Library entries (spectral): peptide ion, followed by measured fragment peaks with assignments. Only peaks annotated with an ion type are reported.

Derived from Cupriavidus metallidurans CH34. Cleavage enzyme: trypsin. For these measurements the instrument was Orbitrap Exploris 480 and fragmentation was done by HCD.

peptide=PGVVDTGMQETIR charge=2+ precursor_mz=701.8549
  (155.081,10000) [b2]
  (158.092,814) [y1-NH3]
  (175.119,3953) [y1]
  (226.154,1570) [a3]
  (254.150,6577) [b3]
  (256.165,468) [internal GVV]
  (317.127,1177) [internal GMQ]
  (325.224,1354) [a4]
  (353.222,1208) [b4]
  (389.250,582) [y3]
  (468.246,894) [b5]
  (518.292,363) [y4]
  (629.322,358) [y5-NH3]
  (646.354,677) [y5]
  (777.398,731) [y6]
  (834.412,2505) [y7]
  (935.459,5356) [y8]
  (1032.482,598) [y9-H2O]
  (1033.467,394) [y9-NH3]
  (1050.486,6821) [y9]
  (1131.534,442) [y10-H2O]
  (1149.555,5869) [y10]
  (1305.644,2261) [y12]
Certainty: 99%

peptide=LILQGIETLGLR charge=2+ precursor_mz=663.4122
  (158.093,2206) [y1-NH3]
  (175.119,4345) [y1]
  (199.180,9893) [a2]
  (227.175,8450) [b2]
  (288.204,1365) [y2]
  (299.172,1401) [internal LQG]
  (484.782,1761) [y9-H2O^2]
  (559.358,2408) [y5]
  (688.395,3953) [y6]
  (783.463,972) [y7-H2O]
  (801.473,1787) [y7]
  (858.504,10000) [y8]
  (969.536,3327) [y9-NH3]
  (986.559,5482) [y9]
  (1099.637,7038) [y10]
Certainty: 99%

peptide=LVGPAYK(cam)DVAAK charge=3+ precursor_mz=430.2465
  (136.076,801) [imm. Y]
  (141.102,1450) [internal PA-CO]
  (143.082,188) [internal AA]
  (147.113,3337) [y1]
  (155.081,4009) [internal GP]
  (157.097,329) [internal VG]
  (169.097,1147) [internal PA]
  (171.113,217) [internal VA]
  (185.165,10000) [a2]
  (200.140,490) [y2-H2O]
  (201.123,360) [y2-NH3]
  (213.160,1473) [b2]
  (215.103,205) [internal DV]
  (218.150,2073) [y2]
  (226.118,2245) [internal GPA]
  (254.147,295) [internal VGP]
  (286.140,344) [internal DVA]
  (289.187,1276) [y3]
  (301.151,314) [internal K(cam)D]
  (332.160,728) [internal PAY]
  (388.255,1501) [y4]
  (400.216,191) [internal K(cam)DV]
  (426.236,687) [y7^2]
  (461.753,701) [y8^2]
  (464.216,342) [internal YK(cam)D]
  (503.283,1384) [y5]
  (510.280,2852) [y9^2]
  (529.788,255) [y10-H2O^2]
  (538.791,3059) [y10^2]
  (632.302,691) [internal PAYK(cam)D]
  (688.401,1772) [y6]
  (731.368,354) [internal PAYK(cam)DV]
  (851.461,2522) [y7]
  (922.496,2600) [y8]
Certainty: 90%